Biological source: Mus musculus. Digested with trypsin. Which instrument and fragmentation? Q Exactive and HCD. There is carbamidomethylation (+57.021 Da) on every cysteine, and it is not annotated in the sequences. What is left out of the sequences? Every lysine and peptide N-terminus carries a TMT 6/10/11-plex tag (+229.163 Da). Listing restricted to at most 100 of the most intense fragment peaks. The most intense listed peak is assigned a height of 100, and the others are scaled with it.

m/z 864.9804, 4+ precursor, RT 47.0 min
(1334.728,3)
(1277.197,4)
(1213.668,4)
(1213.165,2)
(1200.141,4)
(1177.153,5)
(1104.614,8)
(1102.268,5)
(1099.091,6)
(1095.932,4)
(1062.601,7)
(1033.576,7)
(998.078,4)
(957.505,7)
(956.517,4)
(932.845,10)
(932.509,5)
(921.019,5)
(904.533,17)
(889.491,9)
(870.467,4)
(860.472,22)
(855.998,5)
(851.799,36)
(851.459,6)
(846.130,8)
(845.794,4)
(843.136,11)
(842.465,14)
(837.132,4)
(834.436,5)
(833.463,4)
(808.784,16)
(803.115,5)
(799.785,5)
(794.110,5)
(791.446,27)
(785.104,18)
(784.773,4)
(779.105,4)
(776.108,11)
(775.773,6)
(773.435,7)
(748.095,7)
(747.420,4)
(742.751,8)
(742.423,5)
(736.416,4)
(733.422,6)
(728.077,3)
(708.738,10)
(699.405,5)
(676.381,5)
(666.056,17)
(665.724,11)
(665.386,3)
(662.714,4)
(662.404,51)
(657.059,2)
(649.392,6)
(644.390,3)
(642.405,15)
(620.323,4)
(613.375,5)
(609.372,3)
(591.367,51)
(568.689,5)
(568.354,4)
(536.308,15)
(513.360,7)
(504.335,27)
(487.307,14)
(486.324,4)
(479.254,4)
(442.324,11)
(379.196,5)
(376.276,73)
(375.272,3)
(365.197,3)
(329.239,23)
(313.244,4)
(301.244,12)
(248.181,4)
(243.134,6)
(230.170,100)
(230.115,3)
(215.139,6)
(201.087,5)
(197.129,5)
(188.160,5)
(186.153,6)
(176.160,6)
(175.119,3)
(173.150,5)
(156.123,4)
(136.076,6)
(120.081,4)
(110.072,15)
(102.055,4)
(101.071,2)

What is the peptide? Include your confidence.
* VLAEW(+31.99)KQKYEETQAELEASQK	90%

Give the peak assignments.
376.28: y1; 504.34: y2; 591.37: y3; 662.40: y4; 791.45: y5; 904.53: y6; 1033.58: y7; 1104.61: y8; 329.24: b1; 442.32: b2; 513.36: b3; 642.41: b4; 860.47: b5; 609.37: b6++; 568.35: b8+++; 998.08: b10++; 665.72: b10+++; 1062.60: b11++; 708.74: b11+++; 742.42: b12+++; 1177.15: b13++; 785.10: b13+++; 808.78: b14+++; 1277.20: b15++; 851.80: b15+++; 889.49: b16+++; 932.51: b17+++; 486.32: y2-H2O; 487.31: y2-NH3; 644.39: y4-H2O; 773.44: y5-H2O; 842.47: b5-H2O; 301.24: a1; 201.09: int AE; 215.14: int EL-CO; 230.12: int TQ; 243.13: int EL; 649.39: int QKY; 101.07: Q immonium; 102.06: E immonium; 136.08: Y immonium; 230.17: whole tag; 568.69: b8+++ iso1; 666.06: b10+++ iso1; 742.75: b12+++ iso1; 932.85: b17+++ iso1

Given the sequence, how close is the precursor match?
The theoretical m/z is 864.9813, which gives an error of -1.0 ppm.